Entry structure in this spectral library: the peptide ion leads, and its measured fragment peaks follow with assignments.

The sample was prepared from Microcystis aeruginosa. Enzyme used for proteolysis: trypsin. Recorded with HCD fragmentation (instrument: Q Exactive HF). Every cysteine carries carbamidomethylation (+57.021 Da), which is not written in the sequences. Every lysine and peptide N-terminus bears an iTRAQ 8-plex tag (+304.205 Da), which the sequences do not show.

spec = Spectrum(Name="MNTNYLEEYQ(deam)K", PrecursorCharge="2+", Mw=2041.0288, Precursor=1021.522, peak_mz=[102.055, 103.088, 136.076, 139.087, 141.093, 141.103, 143.100, 145.100, 145.109, 147.110, 149.117, 157.097, 159.103, 160.088, 161.110, 163.098, 163.111, 166.102, 169.134, 175.118, 186.103, 188.110, 190.151, 201.183, 203.183, 205.190, 215.120, 216.097, 219.193, 221.194, 223.201, 259.091, 304.224, 305.208, 342.157, 344.163, 376.242, 379.161, 408.255, 418.292, 436.248, 451.314, 522.294, 548.295, 550.295, 562.344, 580.356, 647.357, 651.338, 743.415, 765.383, 766.377, 854.435, 872.458, 900.447, 911.415, 928.443, 1013.514, 1041.534, 1042.524, 1114.582, 1170.552, 1299.596, 1737.806], rel_int=[6, 6, 39, 30, 57, 6, 51, 18, 42, 54, 29, 13, 19, 12, 22, 13, 12, 10, 6, 13, 5, 5, 5, 100, 100, 56, 4, 11, 47, 48, 26, 5, 11, 44, 5, 11, 6, 4, 20, 5, 56, 74, 6, 13, 32, 5, 15, 18, 12, 19, 41, 15, 4, 11, 15, 6, 41, 6, 18, 10, 5, 14, 12, 15], ion=["immonium E", "", "immonium Y", "", "", "", "", "", "", "", "", "", "", "", "", "", "", "", "", "", "", "", "", "", "", "", "", "", "", "", "", "", "", "tag ion", "", "", "", "", "a1", "", "b1", "y1", "a2", "", "b2", "y2-H2O", "y2", "", "b3", "y3", "b4", "", "y4-H2O", "y4", "a5", "b5-NH3", "b5", "", "b6", "", "y6", "b7", "b8", ""])
Match probability: 0.99